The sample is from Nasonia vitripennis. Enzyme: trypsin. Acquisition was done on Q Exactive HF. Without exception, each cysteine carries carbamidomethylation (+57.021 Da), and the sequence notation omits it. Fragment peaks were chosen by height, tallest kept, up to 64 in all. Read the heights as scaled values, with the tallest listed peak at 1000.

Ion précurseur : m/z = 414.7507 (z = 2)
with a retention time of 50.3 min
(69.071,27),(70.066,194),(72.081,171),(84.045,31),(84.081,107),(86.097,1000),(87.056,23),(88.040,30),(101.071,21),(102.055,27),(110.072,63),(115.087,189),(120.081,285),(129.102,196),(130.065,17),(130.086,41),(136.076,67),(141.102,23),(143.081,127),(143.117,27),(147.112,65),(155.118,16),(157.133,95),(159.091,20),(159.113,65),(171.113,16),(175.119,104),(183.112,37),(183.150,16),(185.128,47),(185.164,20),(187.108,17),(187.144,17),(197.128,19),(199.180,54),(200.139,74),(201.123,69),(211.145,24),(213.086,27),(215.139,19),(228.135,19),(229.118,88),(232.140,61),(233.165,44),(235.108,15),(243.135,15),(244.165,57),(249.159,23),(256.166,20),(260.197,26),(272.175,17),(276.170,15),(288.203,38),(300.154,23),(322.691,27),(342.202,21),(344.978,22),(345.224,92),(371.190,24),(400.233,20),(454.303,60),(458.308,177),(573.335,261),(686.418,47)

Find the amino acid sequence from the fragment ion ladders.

The precursor sits at m/z 414.7507 with charge 2+, so the neutral mass is 827.487 Da.

y fragments, read from the C-terminus, starting with one water and one proton (19.018):
y1 175.119: +156.101 = R
y2 232.140: +57.021 = G
y3 345.224: +113.084 = L/I
y4 458.308: +113.084 = L/I
y5 573.335: +115.027 = D
y6 686.418: +113.083 = L/I
Spacing between the final y ion and MH+: 142.08 = perhaps A + A

b series read N-terminus first; origin at a proton (1.007):
b2 143.081: +142.074 = perhaps A + A
b3 256.166: +113.085 = L/I
b4 371.190: +115.024 = D

These steps get as far as <gap 142.074>LDLLGR, leaving the gaps open. Any L could be I.

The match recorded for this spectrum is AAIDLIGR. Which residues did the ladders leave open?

142.074 = AA (calculated 142.074)
Calculated mass 827.487 Da; observed 827.487 Da.

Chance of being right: 0.99
Explained peaks: immonium L/I 86.097, y5 573.335, a2 115.087, y4 458.308, b2 143.081, y1 175.119, int. AI-CO 157.133, y3 345.224, int. ID 229.118, int. ID-CO 201.123, y2 232.140, y6 686.418, int. AI 185.128, immonium D 88.040, int. IG-CO 143.117, b4 371.190, int. AID 300.154, int. IDL 342.202, b3 256.166, int. IG 171.113